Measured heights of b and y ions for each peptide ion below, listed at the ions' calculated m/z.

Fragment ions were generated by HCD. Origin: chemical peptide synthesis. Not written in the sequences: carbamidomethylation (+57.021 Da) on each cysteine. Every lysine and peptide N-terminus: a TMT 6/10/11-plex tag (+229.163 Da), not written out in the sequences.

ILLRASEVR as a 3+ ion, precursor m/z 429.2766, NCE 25
[175.119,12] (y(1))
[274.187,53] (y(2))
[343.254,4] (b(1))
[363.265,9] (b(4)++)
[403.230,1] (y(3))
[442.300,2] (b(6)++)
[456.338,12] (b(2))
[472.288,3] (y(8)++)
[490.262,6] (y(4))
[506.821,100] (b(7)++)
[556.355,19] (b(8)++)
[561.299,12] (y(5))
[569.422,4] (b(3))

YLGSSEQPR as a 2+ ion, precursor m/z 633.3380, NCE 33
[175.119,27] (y(1))
[272.172,46] (y(2))
[393.234,100] (b(1))
[400.230,86] (y(3))
[506.318,42] (b(2))
[529.273,4] (y(4))
[563.339,17] (b(3))
[616.305,8] (y(5))
[650.371,20] (b(4))
[703.337,7] (y(6))
[737.403,17] (b(5))
[760.358,45] (y(7))
[866.446,52] (b(6))
[873.442,48] (y(8))
[994.504,48] (b(7))
[1091.557,4] (b(8))

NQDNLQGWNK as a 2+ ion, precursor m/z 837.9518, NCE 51
[344.213,79] (b(1))
[376.276,22] (y(1))
[472.272,28] (b(2))
[490.319,13] (y(2))
[587.299,100] (b(3))
[676.398,2] (y(3))
[701.342,42] (b(4))
[733.419,4] (y(4))
[814.426,7] (b(5))
[942.484,2] (b(6))

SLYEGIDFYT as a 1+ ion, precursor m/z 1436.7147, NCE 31
[317.202,17] (b(1))
[430.286,30] (b(2))
[593.350,32] (b(3))
[722.392,48] (b(4))
[779.414,53] (b(5))
[892.498,26] (b(6))
[1007.525,100] (b(7))
[1154.593,33] (b(8))
[1317.656,16] (b(9))